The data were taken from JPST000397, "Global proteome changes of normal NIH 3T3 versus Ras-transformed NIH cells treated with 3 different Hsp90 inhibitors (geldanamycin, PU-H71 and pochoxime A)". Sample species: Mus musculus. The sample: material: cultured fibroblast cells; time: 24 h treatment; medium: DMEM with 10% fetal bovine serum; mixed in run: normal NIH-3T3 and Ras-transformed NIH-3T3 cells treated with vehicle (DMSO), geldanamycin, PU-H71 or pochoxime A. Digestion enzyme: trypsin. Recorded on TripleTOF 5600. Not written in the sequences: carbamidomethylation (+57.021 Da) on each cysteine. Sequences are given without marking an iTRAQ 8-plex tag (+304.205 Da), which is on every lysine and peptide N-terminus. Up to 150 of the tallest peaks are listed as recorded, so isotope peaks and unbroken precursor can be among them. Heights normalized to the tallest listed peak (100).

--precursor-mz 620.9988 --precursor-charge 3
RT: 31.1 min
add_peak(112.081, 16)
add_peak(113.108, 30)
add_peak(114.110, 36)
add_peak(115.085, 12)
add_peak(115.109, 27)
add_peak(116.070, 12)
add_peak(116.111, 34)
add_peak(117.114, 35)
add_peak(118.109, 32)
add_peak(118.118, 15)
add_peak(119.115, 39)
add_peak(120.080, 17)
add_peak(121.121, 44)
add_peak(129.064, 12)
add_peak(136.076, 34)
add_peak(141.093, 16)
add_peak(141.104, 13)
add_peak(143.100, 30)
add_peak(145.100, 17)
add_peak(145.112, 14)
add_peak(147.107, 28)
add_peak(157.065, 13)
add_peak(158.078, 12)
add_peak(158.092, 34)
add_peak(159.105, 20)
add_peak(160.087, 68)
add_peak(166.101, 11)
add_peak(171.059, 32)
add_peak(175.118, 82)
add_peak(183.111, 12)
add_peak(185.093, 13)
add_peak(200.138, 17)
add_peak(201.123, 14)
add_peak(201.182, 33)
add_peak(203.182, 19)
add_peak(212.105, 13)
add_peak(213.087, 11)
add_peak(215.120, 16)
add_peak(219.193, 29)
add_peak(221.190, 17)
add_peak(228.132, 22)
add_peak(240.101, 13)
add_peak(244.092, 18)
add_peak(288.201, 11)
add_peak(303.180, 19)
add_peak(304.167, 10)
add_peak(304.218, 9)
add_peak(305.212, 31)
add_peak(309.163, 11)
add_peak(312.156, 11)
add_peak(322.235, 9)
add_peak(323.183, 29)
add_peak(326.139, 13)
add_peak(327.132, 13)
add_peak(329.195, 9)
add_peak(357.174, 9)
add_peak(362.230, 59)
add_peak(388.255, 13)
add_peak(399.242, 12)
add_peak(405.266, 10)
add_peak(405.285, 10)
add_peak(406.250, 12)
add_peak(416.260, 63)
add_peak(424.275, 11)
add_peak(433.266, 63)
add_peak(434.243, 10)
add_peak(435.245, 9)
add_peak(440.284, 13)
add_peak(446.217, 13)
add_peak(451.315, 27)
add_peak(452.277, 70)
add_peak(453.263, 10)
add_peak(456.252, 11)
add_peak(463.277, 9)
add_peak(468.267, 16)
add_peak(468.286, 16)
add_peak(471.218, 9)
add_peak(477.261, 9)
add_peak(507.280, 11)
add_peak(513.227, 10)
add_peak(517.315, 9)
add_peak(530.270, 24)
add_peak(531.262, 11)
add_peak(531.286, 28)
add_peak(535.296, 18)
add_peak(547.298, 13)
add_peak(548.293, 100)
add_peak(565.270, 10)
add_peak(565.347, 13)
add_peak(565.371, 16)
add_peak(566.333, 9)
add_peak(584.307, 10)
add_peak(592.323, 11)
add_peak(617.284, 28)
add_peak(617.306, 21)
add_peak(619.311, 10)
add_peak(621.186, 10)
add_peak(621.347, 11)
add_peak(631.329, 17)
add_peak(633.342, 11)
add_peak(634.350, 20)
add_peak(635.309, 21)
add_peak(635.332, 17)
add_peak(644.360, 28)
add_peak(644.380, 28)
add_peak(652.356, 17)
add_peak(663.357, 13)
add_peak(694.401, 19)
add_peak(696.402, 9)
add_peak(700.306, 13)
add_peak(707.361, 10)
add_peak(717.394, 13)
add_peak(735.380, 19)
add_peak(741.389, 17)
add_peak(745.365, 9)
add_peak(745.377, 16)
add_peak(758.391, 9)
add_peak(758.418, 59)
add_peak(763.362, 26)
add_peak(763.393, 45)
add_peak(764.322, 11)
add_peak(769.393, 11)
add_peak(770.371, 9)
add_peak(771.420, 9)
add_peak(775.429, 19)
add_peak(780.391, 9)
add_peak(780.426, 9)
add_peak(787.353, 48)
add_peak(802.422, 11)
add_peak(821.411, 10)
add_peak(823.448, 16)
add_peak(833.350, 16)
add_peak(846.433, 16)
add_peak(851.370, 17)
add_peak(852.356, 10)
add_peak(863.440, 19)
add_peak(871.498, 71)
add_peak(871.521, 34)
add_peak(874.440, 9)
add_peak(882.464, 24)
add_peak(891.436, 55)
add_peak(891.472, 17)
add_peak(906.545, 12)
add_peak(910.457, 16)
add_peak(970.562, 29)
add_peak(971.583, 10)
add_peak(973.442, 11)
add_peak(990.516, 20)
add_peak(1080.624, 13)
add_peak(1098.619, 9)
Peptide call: GADSQQVINIDQLR
ID confidence: fairly high
Elemental formula: C71[13C]7H133N24[15N]O27
Theoretical neutral mass: 1860.0008 Da
Precursor error: -14.1 ppm
Explained intensity: 39%
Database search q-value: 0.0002
Protein: Glutamyl-tRNA(Gln) amidotransferase subunit B, mitochondrial (Gatb, Q99JT1)
Residues: 357-370
Annotated peaks: {"548.293": "b3", "175.118": "y1", "871.498": "y7", "416.260": "y3", "433.266": "b2", "362.230": "b1", "758.418": "y6", "891.436": "b6", "763.393": "b5", "121.121": "tag reporter", "119.115": "tag reporter", "114.110": "tag reporter", "117.114": "tag reporter", "158.092": "y1-NH3", "116.111": "tag reporter", "118.109": "tag reporter", "305.212": "cleaved tag", "113.108": "tag reporter", "970.562": "y8", "531.286": "y4", "644.380": "y5", "115.109": "tag reporter", "617.306": "b4-H2O", "990.516": "b7", "741.389": "y6-NH3", "635.332": "b4", "745.377": "b5-H2O", "118.118": "tag reporter", "1080.624": "y9-H2O", "440.284": "int VINI", "399.242": "y3-NH3", "288.201": "y2", "471.218": "int NIDQ", "1098.619": "y9", "357.174": "int IDQ"}